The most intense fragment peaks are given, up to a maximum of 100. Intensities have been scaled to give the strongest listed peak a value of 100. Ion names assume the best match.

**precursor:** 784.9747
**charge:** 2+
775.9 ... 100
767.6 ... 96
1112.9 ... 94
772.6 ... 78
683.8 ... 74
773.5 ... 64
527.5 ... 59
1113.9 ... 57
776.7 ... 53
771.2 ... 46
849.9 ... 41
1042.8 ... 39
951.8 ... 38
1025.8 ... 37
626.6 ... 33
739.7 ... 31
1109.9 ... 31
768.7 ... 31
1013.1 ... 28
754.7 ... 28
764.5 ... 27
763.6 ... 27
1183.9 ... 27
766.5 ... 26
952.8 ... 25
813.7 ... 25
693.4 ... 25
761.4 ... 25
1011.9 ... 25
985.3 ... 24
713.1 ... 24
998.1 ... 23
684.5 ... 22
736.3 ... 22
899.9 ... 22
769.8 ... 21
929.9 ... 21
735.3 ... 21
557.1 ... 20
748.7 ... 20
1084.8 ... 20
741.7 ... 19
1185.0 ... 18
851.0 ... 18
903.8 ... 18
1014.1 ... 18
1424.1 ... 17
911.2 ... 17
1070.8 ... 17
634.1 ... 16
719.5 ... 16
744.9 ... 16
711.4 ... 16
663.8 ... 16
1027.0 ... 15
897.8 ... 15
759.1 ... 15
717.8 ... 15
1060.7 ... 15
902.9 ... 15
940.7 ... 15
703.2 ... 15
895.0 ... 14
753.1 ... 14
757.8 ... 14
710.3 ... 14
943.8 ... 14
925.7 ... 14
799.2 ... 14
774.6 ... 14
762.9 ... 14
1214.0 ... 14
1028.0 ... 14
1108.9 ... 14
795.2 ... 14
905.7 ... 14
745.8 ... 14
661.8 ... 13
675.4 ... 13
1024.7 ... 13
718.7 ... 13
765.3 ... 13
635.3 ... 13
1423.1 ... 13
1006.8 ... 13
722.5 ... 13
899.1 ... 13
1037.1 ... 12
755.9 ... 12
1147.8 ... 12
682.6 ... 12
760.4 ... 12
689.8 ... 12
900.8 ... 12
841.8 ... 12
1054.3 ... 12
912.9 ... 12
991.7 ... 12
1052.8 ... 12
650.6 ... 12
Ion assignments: y5 at 527.5, y10^2 at 557.1, y6 at 626.6, y7 at 739.7, precursor-H2O^2 at 775.9, y8 at 902.9, b10-H2O at 1024.7, b10-NH3 at 1025.8, b10 at 1042.8, y10 at 1112.9, y10 M+1 at 1113.9, y11 at 1214.0, b14 at 1423.1
Putative peptide: ALGNTPLYLVPLGIK
Confidence in the match: 99%
Other possibilities: nothing close
Molecular formula: C75H125N17O19; Calculated monoisotopic mass: 1567.9338 Da; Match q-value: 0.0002; Order taken from the database: A1-N4, P6-L7, P11-I14

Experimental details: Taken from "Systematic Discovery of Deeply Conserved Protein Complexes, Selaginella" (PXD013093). The sample is from Selaginella moellendorffii. Peptides were produced with trypsin as the protease. Spectra were acquired on Orbitrap Fusion Lumos. Fragments were measured at unit resolution, so match them within 0.5 m/z.